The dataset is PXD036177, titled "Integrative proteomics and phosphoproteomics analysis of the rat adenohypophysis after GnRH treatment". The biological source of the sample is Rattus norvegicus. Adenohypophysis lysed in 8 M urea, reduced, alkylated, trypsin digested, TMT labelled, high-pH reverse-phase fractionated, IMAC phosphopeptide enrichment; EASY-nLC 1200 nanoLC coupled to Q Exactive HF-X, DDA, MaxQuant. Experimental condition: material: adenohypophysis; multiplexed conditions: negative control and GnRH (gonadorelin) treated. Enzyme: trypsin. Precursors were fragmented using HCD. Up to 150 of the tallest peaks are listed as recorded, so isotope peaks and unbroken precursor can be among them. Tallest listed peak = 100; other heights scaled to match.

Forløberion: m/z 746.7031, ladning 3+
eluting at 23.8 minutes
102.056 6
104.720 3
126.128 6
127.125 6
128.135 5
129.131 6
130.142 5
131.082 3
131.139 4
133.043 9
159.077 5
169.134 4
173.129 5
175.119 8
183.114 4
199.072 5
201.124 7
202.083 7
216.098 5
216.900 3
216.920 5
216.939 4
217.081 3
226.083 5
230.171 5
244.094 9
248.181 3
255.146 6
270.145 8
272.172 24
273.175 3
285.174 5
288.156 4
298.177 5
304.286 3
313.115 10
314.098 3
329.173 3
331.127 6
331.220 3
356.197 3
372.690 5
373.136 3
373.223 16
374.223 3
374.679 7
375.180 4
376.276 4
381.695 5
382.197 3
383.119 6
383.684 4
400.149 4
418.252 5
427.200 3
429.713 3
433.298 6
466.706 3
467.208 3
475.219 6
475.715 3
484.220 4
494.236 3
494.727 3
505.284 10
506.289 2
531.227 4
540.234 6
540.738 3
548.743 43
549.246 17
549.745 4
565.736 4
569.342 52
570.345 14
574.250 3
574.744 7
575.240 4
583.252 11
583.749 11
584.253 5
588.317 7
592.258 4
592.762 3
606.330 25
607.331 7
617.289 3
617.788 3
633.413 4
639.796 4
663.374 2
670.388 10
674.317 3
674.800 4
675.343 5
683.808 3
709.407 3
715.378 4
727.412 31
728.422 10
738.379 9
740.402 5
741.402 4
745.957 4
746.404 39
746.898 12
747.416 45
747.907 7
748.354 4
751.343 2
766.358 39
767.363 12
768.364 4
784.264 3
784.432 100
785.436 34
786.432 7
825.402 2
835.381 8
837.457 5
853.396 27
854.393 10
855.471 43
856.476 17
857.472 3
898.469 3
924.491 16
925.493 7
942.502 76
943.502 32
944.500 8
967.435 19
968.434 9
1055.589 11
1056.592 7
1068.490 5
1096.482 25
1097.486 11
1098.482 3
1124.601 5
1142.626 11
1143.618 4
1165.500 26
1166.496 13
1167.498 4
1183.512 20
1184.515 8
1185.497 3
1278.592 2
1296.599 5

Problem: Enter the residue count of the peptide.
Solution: 20 residues.

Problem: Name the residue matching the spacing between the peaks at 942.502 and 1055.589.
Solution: The gap equals 113.087 and corresponds to leucine or isoleucine (L/I), which has a residue mass of 113.084.

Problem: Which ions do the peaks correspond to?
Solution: y1 +R (175.119); y2 +P (272.172); y3 +T (373.223); y5 +PV (569.342); y5++ (285.174); y6 +T (670.388); y7 +G (727.412); y8 +G (784.432); y9 +A (855.471); y10 +S (942.502); y11 +L (1055.589); y12 +S (1142.626); b1 +[TMT6plex]-T (331.220); b2 +S (418.252); b3 +S (505.284); b4 +T (606.330); b5 +C[Carbamidomethyl] (766.358); b6 +S (853.396); b7 +N (967.435); b8 +E (1096.482); b9 +S (1183.512); b10 +L (1296.599); y2-NH3 (255.146); y3-NH3 (356.197); y7-H2O (709.407); y9-H2O (837.457); y10-H2O (924.491); y12-H2O (1124.601); b4-H2O (588.317); b5-H2O (748.354); b6-H2O (835.381); b9-H2O (1165.500); b10-H2O (1278.592); a6 (825.402); a8 (1068.490); SA-CO internal (131.082); SA internal (159.077); SL-CO internal (173.129); SL-H2O internal (183.114); ES-H2O internal (199.072); SL internal (201.124); SN internal (202.083); SAG internal (216.098); ES internal (217.081); NE-H2O internal (226.083); NE internal (244.094); SLS-H2O internal (270.145); SLS internal (288.156); TPV internal (298.177); SNE-H2O internal (313.115); SNE internal (331.127); imm(E) (102.056); imm(C(cam)) (133.043); intact tag (230.171); reporter ion (126.128); reporter ion (127.125); reporter ion (128.135); reporter ion (129.131); reporter ion (130.142); reporter ion (131.139); y2 13C (273.175); y3 13C (374.223); b3 13C (506.289); y5 13C (570.345); b4 13C (607.331); y7 13C (728.422); b5 13C (767.363); b5 13C2 (768.364); y8 13C (785.436); y8 13C2 (786.432); b6 13C (854.393); y9 13C (856.476); y10-H2O 13C (925.493); y10 13C (943.502); y10 13C2 (944.500); b7 13C (968.434); y11 13C (1056.592); b8 13C (1097.486); b8 13C2 (1098.482); b9-H2O 13C (1166.496); b9-H2O 13C2 (1167.498); b9 13C (1184.515)

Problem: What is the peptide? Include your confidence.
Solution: {"[TMT6plex]-TSSTC[Carbamidomethyl]SNESLSAGGTPVTPR": 0.99}